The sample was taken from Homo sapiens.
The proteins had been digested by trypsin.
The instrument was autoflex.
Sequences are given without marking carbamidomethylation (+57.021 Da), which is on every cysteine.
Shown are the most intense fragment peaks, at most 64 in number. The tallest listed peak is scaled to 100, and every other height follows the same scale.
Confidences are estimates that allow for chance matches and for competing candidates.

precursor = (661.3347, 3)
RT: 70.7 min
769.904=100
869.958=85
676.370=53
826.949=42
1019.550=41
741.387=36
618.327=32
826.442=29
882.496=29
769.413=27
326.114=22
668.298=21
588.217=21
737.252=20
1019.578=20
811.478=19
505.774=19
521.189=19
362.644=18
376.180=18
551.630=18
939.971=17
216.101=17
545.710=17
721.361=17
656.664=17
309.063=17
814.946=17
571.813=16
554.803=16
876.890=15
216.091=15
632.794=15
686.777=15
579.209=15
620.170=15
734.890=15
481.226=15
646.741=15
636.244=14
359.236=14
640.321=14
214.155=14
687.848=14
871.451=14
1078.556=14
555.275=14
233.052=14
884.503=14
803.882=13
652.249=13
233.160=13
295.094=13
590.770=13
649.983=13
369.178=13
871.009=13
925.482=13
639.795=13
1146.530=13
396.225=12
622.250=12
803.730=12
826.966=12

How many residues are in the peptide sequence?
It has 17 residues.

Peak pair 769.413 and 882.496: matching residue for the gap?
The peaks are 113.083 apart, matching leucine or isoleucine (L/I) with residue mass 113.084.

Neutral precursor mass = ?
Neutral mass: 1980.982 Da; formula: (m/z − 1.00728) × 3.

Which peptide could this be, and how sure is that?
NESLGMAFLHLCHLALR (confidence 99%)

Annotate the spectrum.
359.236 y3 +ALR; 769.413 y6 +CHL; 882.496 y7 +L; 1019.550 y8 +H; 741.387 y12(2+); 769.904 y13(2+) +G; 826.442 y14(2+) +L; 869.958 y15(2+) +S; 925.482 y16-H2O(2+); 803.882 b14-NH3(2+); 216.101 a2; 826.949 y14(2+) M+1

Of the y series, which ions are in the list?
y3, y6, y7, y8, y12, y13, y14 and y15.